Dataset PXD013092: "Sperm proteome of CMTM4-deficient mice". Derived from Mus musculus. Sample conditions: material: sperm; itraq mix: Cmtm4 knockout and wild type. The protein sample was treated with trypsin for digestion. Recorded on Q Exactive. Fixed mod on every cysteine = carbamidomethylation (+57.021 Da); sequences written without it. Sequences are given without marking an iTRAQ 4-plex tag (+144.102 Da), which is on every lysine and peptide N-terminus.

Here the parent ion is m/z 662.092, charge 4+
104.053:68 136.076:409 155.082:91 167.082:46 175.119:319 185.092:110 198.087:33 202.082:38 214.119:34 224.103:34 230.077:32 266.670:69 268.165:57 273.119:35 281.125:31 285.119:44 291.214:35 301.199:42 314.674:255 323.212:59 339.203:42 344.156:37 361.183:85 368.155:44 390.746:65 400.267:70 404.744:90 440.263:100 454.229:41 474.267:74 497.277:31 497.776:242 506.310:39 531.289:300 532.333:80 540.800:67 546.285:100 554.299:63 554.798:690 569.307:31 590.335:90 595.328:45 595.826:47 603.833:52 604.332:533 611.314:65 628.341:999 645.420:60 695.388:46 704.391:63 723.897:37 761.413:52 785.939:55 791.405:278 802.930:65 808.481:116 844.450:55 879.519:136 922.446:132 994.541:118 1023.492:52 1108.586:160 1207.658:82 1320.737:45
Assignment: KDLYAN[+0.9840]NVLSGGTTMYPGIADR (95%)
Modifications: deamidation on N6
Matched intensity: 86%
Bond coverage: 18 of 21
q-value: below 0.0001
Precursor neutral mass: 2644.339 Da
Stretches of unproven order: K1-D2, A20-D21
Fragment assignments:
mz,ion
104.053,M immonium
136.076,Y immonium
155.082,int(PG)
175.119,y1
202.082,int(SGG)
214.119,int(NV)
230.077,int(N[+0.9840]N)
266.670,b2++
268.165,int(PGI)
273.119,y2-NH3
314.674,y6++
323.212,b3++
339.203,int(PGIA)
344.156,y3-NH3
361.183,y3
404.744,b4++
440.263,b5++
454.229,int(PGIAD)
474.267,y4
497.776,b6++
531.289,y5
532.333,b2
546.285,b7-NH3++
554.798,b7++
595.328,b8-H2O++
595.826,b8-H2O++ isotope
604.332,b8++
611.314,y6-NH3
628.341,y6
645.420,b3
695.388,b10-H2O++
704.391,b10++
723.897,b11-H2O++
761.413,b12++
791.405,y7
802.930,b13-H2O++
808.481,b4
879.519,b5
922.446,y8
994.541,b6
1023.492,y9
1108.586,b7
1207.658,b8
1320.737,b9